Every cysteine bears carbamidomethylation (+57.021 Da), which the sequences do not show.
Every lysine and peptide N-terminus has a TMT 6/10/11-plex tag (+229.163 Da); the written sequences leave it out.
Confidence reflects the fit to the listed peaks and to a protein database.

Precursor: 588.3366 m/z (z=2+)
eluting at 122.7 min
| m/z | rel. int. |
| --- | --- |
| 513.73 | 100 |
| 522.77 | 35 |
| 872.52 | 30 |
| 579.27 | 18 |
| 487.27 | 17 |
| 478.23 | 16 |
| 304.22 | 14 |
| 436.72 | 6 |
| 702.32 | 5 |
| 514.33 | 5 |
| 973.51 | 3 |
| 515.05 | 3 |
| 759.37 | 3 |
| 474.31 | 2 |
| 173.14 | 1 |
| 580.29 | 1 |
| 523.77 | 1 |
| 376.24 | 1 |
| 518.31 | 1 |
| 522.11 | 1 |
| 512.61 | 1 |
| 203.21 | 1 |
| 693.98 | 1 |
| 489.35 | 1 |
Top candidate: CQALGITAL
Probability: 99%
Other contenders: nothing close
Modified residues: only the fixed ones
Precursor error: +0.3 ppm
Intensity explained: 29%
Backbone bonds with an ion: 5 of 8
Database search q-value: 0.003
Protein match: Small subunit ribosomal protein S14e (PAPYR_1246, A0ABQ9YMN4)
Specificity: one end was not made by the enzyme
Residues the ladder does not order: C1-Q2, A3-L4, A8-L9
Ion assignments: {"y2": 203.21, "y3": 304.22, "y5": 474.31, "b2": 518.31, "precursor-H2O++": 579.27, "b4": 702.32, "b5": 759.37, "b6": 872.52, "b7": 973.51}

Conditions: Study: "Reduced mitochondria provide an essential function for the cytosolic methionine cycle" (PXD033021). Sample organism: Paratrimastix pyriformis. Recorded for this sample: material: cells; tmt channels: differential centrifugation subcellular fractions (LOPIT). For digestion, trypsin was used. MS2 spectra: CID, acquired on Orbitrap Fusion. Fragment m/z values are accurate only to about 0.5.